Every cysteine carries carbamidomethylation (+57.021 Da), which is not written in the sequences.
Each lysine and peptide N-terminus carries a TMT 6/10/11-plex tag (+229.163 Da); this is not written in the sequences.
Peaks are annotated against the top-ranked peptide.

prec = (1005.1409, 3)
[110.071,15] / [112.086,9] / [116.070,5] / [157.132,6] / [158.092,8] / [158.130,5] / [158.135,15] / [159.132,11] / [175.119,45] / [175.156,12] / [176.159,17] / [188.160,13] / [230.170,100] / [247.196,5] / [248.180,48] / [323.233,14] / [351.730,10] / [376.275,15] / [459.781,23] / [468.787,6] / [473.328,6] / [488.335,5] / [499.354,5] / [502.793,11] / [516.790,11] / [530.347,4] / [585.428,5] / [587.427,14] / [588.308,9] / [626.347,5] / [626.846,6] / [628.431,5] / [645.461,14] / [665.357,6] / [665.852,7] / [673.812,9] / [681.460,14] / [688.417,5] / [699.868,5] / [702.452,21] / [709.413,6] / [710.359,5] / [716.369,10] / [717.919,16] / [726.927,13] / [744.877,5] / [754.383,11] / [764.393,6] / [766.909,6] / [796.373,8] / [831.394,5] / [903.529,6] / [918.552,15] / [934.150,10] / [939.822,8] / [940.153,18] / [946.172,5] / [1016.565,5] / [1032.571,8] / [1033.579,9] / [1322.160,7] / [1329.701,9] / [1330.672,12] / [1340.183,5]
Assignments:
112.086	R-NH3 immonium
158.092	y1-NH3
175.119	y1
230.170	tag ion
323.233	y3++
351.730	b2++
459.781	y6++
516.790	b5++
587.427	b1
628.431	y3-NH3
645.461	y3
665.357	b8-H3PO4++
665.852	b8-H3PO4++ isotope
702.452	b2
710.359	y11++
744.877	y12-H3PO4++
903.529	b4
918.552	y6
1032.571	b5
1033.579	y7
1329.701	b8-H3PO4
1330.672	y10-H2O
Leading candidate: KDSNELS[Phospho]DS[Phospho]AGEEDSADLKR
Assignment confidence: very strong
Mods: phosphorylation on S7 and phosphorylation on S9
Calculated mass: 3012.3935 Da
Bonds covered: 9 of 19
From protein: ATPase MORC2 (MORC2, Q9Y6X9)
Measured neutral mass: 3012.401 Da
Residues the ladder does not order: S3-N4, L6-S9, A10-E13, S15-D17, L18-K19

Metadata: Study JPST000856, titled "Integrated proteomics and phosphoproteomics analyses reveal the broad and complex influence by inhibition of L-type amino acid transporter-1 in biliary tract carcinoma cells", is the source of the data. Sample organism: Homo sapiens. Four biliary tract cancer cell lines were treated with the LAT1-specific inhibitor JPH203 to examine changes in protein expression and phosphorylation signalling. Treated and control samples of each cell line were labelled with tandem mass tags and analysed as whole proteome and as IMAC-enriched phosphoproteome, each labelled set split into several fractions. The sample was digested using trypsin. Recorded on Q Exactive.